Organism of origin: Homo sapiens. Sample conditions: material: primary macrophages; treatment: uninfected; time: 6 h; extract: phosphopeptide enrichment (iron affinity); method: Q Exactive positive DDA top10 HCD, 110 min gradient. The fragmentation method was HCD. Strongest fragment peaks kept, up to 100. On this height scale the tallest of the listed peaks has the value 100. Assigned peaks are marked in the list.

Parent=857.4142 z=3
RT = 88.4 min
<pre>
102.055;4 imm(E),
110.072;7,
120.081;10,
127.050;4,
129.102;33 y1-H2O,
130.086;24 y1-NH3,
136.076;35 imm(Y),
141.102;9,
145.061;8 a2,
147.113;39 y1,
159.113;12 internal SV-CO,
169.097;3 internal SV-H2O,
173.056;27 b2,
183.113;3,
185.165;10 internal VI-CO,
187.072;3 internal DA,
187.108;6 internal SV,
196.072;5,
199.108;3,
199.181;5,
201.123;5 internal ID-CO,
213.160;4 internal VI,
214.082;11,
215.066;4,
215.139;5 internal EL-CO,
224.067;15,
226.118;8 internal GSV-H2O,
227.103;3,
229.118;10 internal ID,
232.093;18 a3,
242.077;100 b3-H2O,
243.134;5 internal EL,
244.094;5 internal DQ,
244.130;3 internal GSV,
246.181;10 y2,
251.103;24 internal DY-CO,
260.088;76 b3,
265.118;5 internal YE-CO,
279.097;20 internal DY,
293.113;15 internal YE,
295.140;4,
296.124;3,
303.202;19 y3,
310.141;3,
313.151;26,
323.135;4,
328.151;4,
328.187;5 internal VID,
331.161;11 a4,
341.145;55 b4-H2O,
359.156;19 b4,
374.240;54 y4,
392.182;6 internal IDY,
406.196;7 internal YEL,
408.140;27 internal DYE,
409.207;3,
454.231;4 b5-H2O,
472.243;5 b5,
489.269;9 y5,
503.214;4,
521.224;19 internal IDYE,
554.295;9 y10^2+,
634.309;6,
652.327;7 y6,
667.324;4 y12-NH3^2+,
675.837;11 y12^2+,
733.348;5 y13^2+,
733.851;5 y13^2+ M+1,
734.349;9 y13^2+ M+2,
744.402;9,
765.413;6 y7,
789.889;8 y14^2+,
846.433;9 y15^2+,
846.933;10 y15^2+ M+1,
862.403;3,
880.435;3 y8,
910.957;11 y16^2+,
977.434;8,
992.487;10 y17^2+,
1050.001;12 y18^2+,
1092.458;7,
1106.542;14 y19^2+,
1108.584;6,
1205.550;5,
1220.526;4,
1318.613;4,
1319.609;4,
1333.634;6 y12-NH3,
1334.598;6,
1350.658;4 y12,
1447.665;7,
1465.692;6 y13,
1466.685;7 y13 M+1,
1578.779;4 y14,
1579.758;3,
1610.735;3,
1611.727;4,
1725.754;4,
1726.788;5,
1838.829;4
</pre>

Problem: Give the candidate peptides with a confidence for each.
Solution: DGSVIDYELIDQDARDLYDAGVK (prob. 0.99)

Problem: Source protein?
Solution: Annexin A2 (ANXA2, P07355), residues 182 to 204.

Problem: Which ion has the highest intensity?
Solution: The signal at m/z 242.077 is annotated b3-H2O: the first 3 residues (DGS), charge 1+ after loss of water.

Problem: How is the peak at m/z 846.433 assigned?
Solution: m/z: 846.433 | Ion: y15^2+ | Description: the last 15 residues (LIDQDARDLYDAGVK), charge 2+

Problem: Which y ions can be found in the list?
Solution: y1, y2, y3, y4, y5, y6, y7, y8, y10, y12, y13, y14, y15, y16, y17, y18 and y19.